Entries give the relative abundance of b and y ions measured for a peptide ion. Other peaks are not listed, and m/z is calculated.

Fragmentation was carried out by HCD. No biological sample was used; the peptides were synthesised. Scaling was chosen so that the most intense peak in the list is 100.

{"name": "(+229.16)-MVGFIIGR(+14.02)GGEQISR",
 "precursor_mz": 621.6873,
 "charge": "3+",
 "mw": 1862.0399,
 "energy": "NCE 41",
 "masses": [175.119,262.151,361.211,375.235,458.752,460.279,487.262,503.294,517.301,543.804,559.341,587.852,600.346,616.363,632.336,664.369,673.881,680.884,702.391,744.913,746.379,751.926,777.453,801.455,844.971,890.537,947.559,1488.819],
 "heights": [74,12,45,8,2,21,3,22,56,3,3,1,4,10,3,100,3,43,13,37,52,15,42,5,13,8,4,2],
 "assignment": ["y1","y2","b1","y3","y8++","b2","y9++","y4","b3","y10++","b8++","b9++","y11++","b10++","y5","b4","y12++","b11++","y13++","b12++","y7","y14++","b5","b13++","b14++","b6","b7","b12"]}

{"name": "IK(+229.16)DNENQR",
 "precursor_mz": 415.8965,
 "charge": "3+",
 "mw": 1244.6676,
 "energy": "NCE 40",
 "masses": [175.119,303.178,417.220,471.349,546.263,566.799,586.376,660.306,775.333],
 "heights": [100,47,85,19,45,16,32,37,18],
 "assignment": ["y1","y2","y3","b2","y4","y7++","b3","y5","y6"]}

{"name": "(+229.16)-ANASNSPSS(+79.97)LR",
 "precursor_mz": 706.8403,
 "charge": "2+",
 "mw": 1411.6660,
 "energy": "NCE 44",
 "masses": [175.119,288.203,301.207,415.250,486.287,573.319,687.362,774.394],
 "heights": [100,33,43,47,43,37,66,45],
 "assignment": ["y1","y2","b1","b2","b3","b4","b5","b6"]}

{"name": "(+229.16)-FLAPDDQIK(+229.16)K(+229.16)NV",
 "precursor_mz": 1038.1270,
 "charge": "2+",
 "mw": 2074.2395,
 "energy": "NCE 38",
 "masses": [377.239,490.323,561.360,589.387,594.397,757.951,773.440,793.469,850.011,888.466,922.566,946.645,979.588,1187.788,1302.815,1514.894,1585.931],
 "heights": [100,98,79,19,18,21,22,7,8,26,11,23,12,18,21,32,10],
 "assignment": ["b1","b2","b3","y3","y6++","y9++","b5","y10++","y11++","b6","b10++","y4","b11++","y6","y7","y9","y10"]}

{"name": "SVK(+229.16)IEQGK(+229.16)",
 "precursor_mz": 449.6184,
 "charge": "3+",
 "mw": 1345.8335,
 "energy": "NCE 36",
 "masses": [187.108,217.152,272.686,281.182,376.276,433.297,544.366,561.356,580.874,657.450,690.398,786.492,803.482],
 "heights": [17,3,11,1,27,71,100,62,26,11,34,6,5],
 "assignment": ["b2","y2++","b3++","y3++","y1","y2","b3","y3","y6++","b4","y4","b5","y5"]}

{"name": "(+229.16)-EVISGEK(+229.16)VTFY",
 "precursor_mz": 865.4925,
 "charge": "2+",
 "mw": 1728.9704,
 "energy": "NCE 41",
 "masses": [329.150,359.213,458.281,571.365,601.363,650.897,658.397,701.421,715.419,844.461,886.524,1015.566,1072.588,1159.620,1201.719,1272.704,1371.772],
 "heights": [1,100,72,39,30,9,21,5,14,35,10,5,5,11,2,5,3],
 "assignment": ["y2","b1","b2","b3","b7++","b8++","b4","b9++","b5","b6","y5","y6","y7","y8","b7","y9","y10"]}

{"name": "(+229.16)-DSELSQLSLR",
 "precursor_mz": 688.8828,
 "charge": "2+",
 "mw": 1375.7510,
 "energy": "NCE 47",
 "masses": [175.119,288.203,345.197,375.235,432.229,488.319,561.272,616.378,674.356,703.410,761.388,816.494,889.446,945.536,1002.531,1032.568],
 "heights": [99,13,45,10,23,7,100,4,42,6,24,9,12,1,3,13],
 "assignment": ["y1","y2","b1","y3","b2","y4","b3","y5","b4","y6","b5","y7","b6","y8","b7","y9"]}

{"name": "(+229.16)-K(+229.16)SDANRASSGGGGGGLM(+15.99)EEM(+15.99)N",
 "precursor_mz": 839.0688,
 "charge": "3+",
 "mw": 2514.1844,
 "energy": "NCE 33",
 "masses": [133.061,280.096,294.218,395.247,409.139,430.766,487.787,538.181,565.838,587.428,601.356,644.872,685.217,688.388,716.899,745.410,773.921,802.431,830.942,859.453,915.995,989.512,1054.034,1118.555,1192.073],
 "heights": [20,84,3,54,10,4,3,3,10,3,6,9,6,9,11,15,13,23,25,56,100,53,38,51,3],
 "assignment": ["y1","y2","b1++","b3++","y3","b4++","b5++","y4","b6++","b1","b7++","b8++","y5","b9++","b10++","b11++","b12++","b13++","b14++","b15++","b16++","b17++","b18++","b19++","b20++"]}

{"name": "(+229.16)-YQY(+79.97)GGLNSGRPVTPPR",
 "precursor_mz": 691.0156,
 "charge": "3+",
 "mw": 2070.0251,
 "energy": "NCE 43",
 "masses": [175.119,272.172,333.700,369.224,393.234,411.751,440.262,470.272,483.778,521.292,540.799,569.341,597.341,625.852,654.363,666.393,703.327,764.322,801.387,821.343,878.365,991.449,1105.492,1249.545],
 "heights": [61,15,7,78,44,3,8,29,7,46,5,11,6,4,10,100,11,10,3,10,39,8,5,3],
 "assignment": ["y1","y2","y6++","y3","b1","y7++","y8++","y4","y9++","b2","y10++","y5","y11++","y12++","y13++","y6","b10++","b3","b12++","b4","b5","b6","b7","b9"]}

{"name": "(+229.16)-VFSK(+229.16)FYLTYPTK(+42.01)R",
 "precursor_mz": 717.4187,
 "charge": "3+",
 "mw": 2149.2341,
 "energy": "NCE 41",
 "masses": [175.119,272.166,329.239,345.224,446.272,460.802,476.307,534.336,543.325,563.339,615.868,672.410,706.388,722.934,794.458,804.466,807.436,837.974,903.516,911.509,920.520,988.568,1083.583,1230.652],
 "heights": [100,10,73,11,6,48,26,69,60,14,84,63,25,53,5,12,37,10,3,27,28,5,27,24],
 "assignment": ["y1","y4++","b1","y2","y3","b4++","b2","b5++","y4","b3","b6++","b7++","y5","b8++","y10++","b9++","y6","y11++","b11++","y12++","y7","b12++","y8","y9"]}

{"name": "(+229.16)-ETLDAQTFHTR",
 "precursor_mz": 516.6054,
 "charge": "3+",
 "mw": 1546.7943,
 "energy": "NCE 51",
 "masses": [175.119,207.116,276.167,359.213,413.226,460.260,560.294,573.345,661.342,688.371,759.409,789.400,887.467],
 "heights": [67,11,28,81,20,96,14,24,14,100,8,2,3],
 "assignment": ["y1","y3++","y2","b1","y3","b2","y4","b3","y5","b4","b5","y6","b6"]}

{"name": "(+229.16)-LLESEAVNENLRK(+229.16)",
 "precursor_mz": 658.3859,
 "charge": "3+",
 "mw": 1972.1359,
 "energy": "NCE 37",
 "masses": [266.692,323.234,343.254,376.276,380.256,444.777,456.338,501.798,532.377,551.333,585.381,586.851,645.461,651.372,672.413,694.888,759.410,799.441,801.456,815.952,872.493,888.546,971.561,1002.589,1085.604,1101.658,1172.695,1214.647,1301.737,1328.690,1388.770,1441.774,1517.812,1630.896],
 "heights": [3,6,58,45,37,6,28,7,3,7,36,40,2,9,18,47,41,12,50,85,100,5,21,16,10,8,9,9,5,3,13,2,8,3],
 "assignment": ["y2++","y3++","b1","y1","y4++","y5++","b2","y6++","y2","y7++","b3","y8++","y3","y9++","b4","y10++","y11++","b12++","b5","y12++","b6","y5","b7","y6","b8","y7","y8","b9","y9","b10","y10","b11","y11","y12"]}

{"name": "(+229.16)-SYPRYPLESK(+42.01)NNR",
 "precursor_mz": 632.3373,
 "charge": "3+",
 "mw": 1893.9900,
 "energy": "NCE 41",
 "masses": [175.119,289.162,317.202,367.213,403.205,448.745,480.266,497.271,500.265,553.813,573.310,577.318,618.335,660.342,661.851,708.373,733.419,746.904,789.385,789.905,803.925,860.946,902.469,999.522,1162.585,1235.662,1322.694],
 "heights": [53,11,48,57,11,4,100,2,5,6,10,5,19,46,14,5,11,3,29,3,4,6,17,41,13,2,2],
 "assignment": ["y1","y2","b1","b4++","y3","b5++","b2","b6++","y8++","b7++","y4","b3","b8++","y5","b9++","y11++","b4","b10++","y6","y12++","b11++","b12++","y7","y8","y9","b8","b9"]}

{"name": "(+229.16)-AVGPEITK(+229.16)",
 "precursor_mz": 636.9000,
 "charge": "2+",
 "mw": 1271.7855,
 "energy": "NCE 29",
 "masses": [301.207,376.276,400.276,408.755,457.297,477.323,486.800,590.407,683.393,719.450,796.477,816.503,873.524,897.524,972.593],
 "heights": [70,25,78,3,44,27,5,25,24,2,18,51,100,12,59],
 "assignment": ["b1","y1","b2","y5++","b3","y2","y7++","y3","b5","y4","b6","y5","y6","b7","y7"]}